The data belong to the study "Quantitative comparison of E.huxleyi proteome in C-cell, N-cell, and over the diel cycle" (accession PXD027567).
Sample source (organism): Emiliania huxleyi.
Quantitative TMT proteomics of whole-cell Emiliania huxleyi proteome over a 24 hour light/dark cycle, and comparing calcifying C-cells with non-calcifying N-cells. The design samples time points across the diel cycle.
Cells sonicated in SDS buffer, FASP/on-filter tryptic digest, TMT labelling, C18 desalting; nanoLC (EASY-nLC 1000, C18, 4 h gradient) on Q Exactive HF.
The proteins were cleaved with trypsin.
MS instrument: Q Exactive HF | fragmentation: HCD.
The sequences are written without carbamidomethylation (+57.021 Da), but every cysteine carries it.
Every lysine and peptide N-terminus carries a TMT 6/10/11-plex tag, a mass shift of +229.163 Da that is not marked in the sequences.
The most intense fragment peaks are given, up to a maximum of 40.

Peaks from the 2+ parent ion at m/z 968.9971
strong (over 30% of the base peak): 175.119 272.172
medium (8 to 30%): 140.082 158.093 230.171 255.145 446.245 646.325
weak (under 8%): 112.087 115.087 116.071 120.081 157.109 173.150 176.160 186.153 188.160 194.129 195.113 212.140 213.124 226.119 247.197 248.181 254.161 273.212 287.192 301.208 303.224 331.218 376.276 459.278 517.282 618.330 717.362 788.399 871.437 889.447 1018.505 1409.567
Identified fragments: y1 +R 175.12 | y2 +P 272.17 | b1 +T 331.22 | b2 +D 446.25 | b3 +A 517.28 | b4 +E 646.33 | b5 +A 717.36 | b6 +A 788.40 | b7 +T 889.45 | y1-H2O 157.11 | y1-NH3 158.09 | y2-H2O 254.16 | y2-NH3 255.15 | b7-H2O 871.44 | b8-H2O 1018.51 | a1 303.22 | a4 618.33 | Imm-R-NH3 112.09 | Imm-F 120.08 | tag ion 230.17
Ranked matches:
1) TDAEAATFISSNIDPR, confident, 99%
Elemental formula: C80[13C]4H134N21[15N]O30
Calculated mass: 1935.9741 Da
Bond coverage: 9 of 15
Protein's organism: Emiliania huxleyi
Neutral mass: 1935.980 Da